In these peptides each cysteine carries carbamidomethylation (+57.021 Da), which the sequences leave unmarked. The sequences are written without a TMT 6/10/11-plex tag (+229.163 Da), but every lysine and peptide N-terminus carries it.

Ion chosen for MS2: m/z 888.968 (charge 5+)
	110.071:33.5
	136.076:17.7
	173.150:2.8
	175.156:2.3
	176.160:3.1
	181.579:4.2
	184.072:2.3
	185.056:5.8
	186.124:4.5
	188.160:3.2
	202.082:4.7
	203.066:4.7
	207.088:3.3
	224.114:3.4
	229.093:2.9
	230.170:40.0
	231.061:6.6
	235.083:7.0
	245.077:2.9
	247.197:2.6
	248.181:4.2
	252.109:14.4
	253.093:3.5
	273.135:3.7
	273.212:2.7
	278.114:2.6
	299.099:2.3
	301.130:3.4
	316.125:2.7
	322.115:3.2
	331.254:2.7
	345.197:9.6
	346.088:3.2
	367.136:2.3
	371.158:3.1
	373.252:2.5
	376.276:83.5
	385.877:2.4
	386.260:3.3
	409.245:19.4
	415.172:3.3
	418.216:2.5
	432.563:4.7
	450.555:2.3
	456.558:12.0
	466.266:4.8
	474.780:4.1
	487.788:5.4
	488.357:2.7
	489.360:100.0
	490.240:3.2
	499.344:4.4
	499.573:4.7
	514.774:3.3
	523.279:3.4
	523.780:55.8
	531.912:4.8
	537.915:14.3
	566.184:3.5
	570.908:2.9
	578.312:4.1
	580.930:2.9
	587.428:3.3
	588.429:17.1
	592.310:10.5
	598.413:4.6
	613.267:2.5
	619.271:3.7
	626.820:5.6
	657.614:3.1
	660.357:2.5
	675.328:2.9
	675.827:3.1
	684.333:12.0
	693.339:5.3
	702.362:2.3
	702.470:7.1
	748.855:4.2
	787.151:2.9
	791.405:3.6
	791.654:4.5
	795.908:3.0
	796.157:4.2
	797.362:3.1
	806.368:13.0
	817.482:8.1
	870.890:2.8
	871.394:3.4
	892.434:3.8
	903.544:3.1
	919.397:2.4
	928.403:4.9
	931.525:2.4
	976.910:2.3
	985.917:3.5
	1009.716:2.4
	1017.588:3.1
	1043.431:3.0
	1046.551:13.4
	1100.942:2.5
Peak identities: 376.276: y1 +K; 489.360: y2 +I; 588.429: y3 +V; 702.470: y4 +N; 903.544: y6 +SN; 1017.588: y7 +N; 345.197: b1 +D; 817.482: b3 +KD; 409.245: b3²⁺; 931.525: b4 +N; 466.266: b4²⁺; 1046.551: b5 +D; 523.780: b5²⁺; 592.310: b6²⁺ +H; 514.774: b5-H2O²⁺; 626.820: b7-H3PO4²⁺; 684.333: b8-H3PO4²⁺; 748.855: b9-H3PO4²⁺; 806.368: b10-H3PO4²⁺; 870.890: b11-H3PO4²⁺; 928.403: b12-H3PO4²⁺; 985.917: b13-H3PO4²⁺; 1043.431: b14-H3PO4²⁺; 1100.942: b15-H3PO4²⁺; 184.072: internal-NS-H2O; 202.082: internal-NS; 203.066: internal-DD-CO; 224.114: internal-NH-CO; 229.093: internal-NN; 231.061: internal-DD; 245.077: internal-DE; 252.109: internal-NH; 253.093: internal-DH; 273.135: internal-HY-CO; 278.114: internal-YN; 301.130: internal-HY; 316.125: internal-NSN; 346.088: internal-DDD; 367.136: internal-NDH; 415.172: internal-NHY; 702.362: internal-KDND; 110.071: immonium H; 136.076: immonium Y; 230.170: intact tag; 871.394: b11-H3PO4²⁺ 13C
Best match: DKDNDHS(ph)DEDEDDDDDDDDNHNHYNSNNVIK
Confidence: 99%
Alternative assignments: none
Modifications: phosphorylation on S7
Molecular formula: C166[13C]12H262N48[15N]3O80P
Theoretical neutral mass: 4439.8052 Da
Bonds covered: 11 of 30
Source protein: U4/U6.U5 tri-snRNP-associated protein 1, putative (PF3D7_0323700, O97303)
Protein positions: 450-480
Observed mass: 4439.804 Da

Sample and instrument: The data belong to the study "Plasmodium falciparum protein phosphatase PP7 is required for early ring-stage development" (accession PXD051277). This sample is of Plasmodium falciparum 3D7 origin. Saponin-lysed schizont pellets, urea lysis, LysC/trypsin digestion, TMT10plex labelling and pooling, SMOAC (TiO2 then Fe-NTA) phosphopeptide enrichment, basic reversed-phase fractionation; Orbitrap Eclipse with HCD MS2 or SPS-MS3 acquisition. Experimental condition: strain: 3D7 DiCre PP7-HA:loxP; material: schizonts (saponin-lysed parasite pellet); medium: RPMI 1640 with Albumax II in human erythrocytes; extract: SMOAC phosphopeptide enrichment, basic reversed-phase fractionation; tmt channels: vehicle (DMSO) vs rapamycin-induced PP7 disruption, 5 each; fraction: fraction 4. The peptides result from digestion with trypsin. Spectra from Orbitrap Eclipse, fragmentation method HCD.